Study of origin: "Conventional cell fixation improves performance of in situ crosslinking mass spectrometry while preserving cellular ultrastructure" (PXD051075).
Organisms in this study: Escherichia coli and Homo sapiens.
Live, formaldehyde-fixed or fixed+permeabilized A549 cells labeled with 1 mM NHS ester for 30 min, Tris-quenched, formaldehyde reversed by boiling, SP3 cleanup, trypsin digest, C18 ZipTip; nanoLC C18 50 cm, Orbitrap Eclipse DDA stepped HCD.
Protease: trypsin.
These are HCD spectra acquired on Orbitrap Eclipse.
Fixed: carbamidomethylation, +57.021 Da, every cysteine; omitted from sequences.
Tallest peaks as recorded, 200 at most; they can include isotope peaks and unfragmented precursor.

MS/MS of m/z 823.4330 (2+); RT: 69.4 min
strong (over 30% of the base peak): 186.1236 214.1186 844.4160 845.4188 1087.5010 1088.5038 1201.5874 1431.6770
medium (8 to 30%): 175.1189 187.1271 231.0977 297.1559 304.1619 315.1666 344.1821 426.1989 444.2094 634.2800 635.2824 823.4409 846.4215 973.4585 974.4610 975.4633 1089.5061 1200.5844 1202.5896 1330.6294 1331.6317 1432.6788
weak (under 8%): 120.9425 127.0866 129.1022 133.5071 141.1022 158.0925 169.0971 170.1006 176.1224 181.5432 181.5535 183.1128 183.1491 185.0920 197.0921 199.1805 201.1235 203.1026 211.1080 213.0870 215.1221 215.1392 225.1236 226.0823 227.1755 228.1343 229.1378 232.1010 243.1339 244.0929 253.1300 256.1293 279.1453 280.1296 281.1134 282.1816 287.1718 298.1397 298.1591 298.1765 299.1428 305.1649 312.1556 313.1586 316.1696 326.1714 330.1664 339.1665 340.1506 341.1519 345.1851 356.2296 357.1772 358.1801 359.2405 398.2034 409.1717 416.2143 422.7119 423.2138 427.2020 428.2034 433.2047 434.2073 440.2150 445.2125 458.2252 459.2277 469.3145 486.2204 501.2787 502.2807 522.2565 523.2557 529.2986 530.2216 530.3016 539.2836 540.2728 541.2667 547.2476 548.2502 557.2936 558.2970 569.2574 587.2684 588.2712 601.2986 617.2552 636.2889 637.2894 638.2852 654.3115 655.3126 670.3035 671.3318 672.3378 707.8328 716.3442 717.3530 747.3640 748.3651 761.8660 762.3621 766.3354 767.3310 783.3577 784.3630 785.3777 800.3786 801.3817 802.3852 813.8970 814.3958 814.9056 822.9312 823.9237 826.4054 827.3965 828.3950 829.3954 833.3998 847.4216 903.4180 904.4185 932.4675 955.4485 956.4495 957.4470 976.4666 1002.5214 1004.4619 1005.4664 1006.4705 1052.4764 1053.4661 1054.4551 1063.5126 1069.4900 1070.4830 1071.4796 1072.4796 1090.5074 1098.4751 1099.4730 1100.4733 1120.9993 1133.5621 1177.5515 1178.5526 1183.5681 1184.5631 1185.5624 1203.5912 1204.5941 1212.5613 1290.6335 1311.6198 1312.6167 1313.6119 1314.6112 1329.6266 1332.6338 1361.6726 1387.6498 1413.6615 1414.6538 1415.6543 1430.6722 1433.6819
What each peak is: none
Likeliest peptide: no reliable match
Observed mass: 1644.851 Da